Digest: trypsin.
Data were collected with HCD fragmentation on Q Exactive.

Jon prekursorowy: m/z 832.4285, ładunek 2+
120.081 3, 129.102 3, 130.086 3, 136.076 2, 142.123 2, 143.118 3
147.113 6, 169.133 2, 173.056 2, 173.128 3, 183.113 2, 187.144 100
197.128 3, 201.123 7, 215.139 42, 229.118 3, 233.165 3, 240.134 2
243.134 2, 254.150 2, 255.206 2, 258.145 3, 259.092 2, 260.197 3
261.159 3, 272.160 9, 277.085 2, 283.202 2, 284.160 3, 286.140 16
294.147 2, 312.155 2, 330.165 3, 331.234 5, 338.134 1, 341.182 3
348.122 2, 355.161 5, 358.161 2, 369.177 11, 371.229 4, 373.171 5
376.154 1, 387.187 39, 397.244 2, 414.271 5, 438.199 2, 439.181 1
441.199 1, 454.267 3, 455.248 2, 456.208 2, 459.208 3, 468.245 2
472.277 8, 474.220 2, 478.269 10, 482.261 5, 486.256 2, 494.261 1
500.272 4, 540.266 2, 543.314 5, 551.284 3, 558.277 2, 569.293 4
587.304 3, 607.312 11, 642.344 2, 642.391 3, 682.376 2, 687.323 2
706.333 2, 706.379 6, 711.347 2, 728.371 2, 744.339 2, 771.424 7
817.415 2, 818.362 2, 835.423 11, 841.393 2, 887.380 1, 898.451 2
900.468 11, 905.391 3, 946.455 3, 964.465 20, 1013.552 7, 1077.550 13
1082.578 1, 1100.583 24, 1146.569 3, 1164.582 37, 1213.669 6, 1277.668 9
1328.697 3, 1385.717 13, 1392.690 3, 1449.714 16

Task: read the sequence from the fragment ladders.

A neutral mass of 1662.842 Da follows from the precursor at m/z 832.4285 with charge 2+.

Starting from water plus a proton (19.018), the y series reads from the C-terminus:
y1 147.113: +128.095 = K
y2 260.197: +113.084 = L/I
y3 331.234: +71.037 = A
y4 478.269: +147.035 = M(+15.99)
y5 607.312: +129.043 = E
y6 706.379: +99.067 = V
y7 835.423: +129.044 = E
y8 964.465: +129.042 = E
y9 1077.550: +113.085 = L/I
y10 1164.582: +87.032 = S
y11 1277.668: +113.086 = L/I
y12 1392.690: +115.022 = D
y13 1449.714: +57.024 = G
Last y ion to MH+: 214.14 = a gap that may be L/I + T (this step gives no order)

In the b series, reading runs from the N-terminus and begins at a proton (1.007):
b2 215.139: +214.132 = a gap that may be L/I + T (this step gives no order)
b3 272.160: +57.021 = G
b4 387.187: +115.027 = D
b5 500.272: +113.085 = L/I
b6 587.304: +87.032 = S

Result: <214.132>GDLSLEEVEM(+15.99)ALK, incomplete where a mass is shown. I and L are not distinguished.

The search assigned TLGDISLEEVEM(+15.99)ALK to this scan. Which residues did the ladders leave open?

214.132: TL, 214.132 by calculation
Its calculated mass is 1662.839 Da, and the precursor gives 1662.842.

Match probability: 0.99
Fragment assignments: 147.113 (y1) | 260.197 (y2) | 331.234 (y3) | 478.269 (y4) | 607.312 (y5) | 706.379 (y6) | 835.423 (y7) | 964.465 (y8) | 1077.550 (y9) | 1164.582 (y10) | 1277.668 (y11) | 1392.690 (y12) | 1449.714 (y13) | 215.139 (b2) | 272.160 (b3) | 387.187 (b4) | 500.272 (b5) | 587.304 (b6) | 129.102 (y1-H2O) | 130.086 (y1-NH3) | 414.271 (y4-CH4SO) | 543.314 (y5-CH4SO) | 771.424 (y7-CH4SO) | 817.415 (y7-H2O) | 900.468 (y8-CH4SO) | 946.455 (y8-H2O) | 474.220 (y8-NH3^2) | 1013.552 (y9-CH4SO) | 1100.583 (y10-CH4SO) | 1146.569 (y10-H2O) | 1213.669 (y11-CH4SO) | 1328.697 (y12-CH4SO) | 1385.717 (y13-CH4SO) | 197.128 (b2-H2O) | 254.150 (b3-H2O) | 369.177 (b4-H2O) | 482.261 (b5-H2O) | 569.293 (b6-H2O) | 682.376 (b7-H2O) | 187.144 (a2) | 472.277 (a5) | 173.056 (internal GD) | 173.128 (internal IS-CO) | 183.113 (internal IS-H2O) | 201.123 (internal IS) | 229.118 (internal DI) | 243.134 (internal LE) | 259.092 (internal EE) | 277.085 (internal EM(+15.99)) | 286.140 (internal LGD) | 312.155 (internal SLE-H2O) | 330.165 (internal SLE) | 348.122 (internal EM(+15.99)A) | 358.161 (internal EEV) | 373.171 (internal GDIS) | 376.154 (internal VEM(+15.99)) | 459.208 (internal SLEE)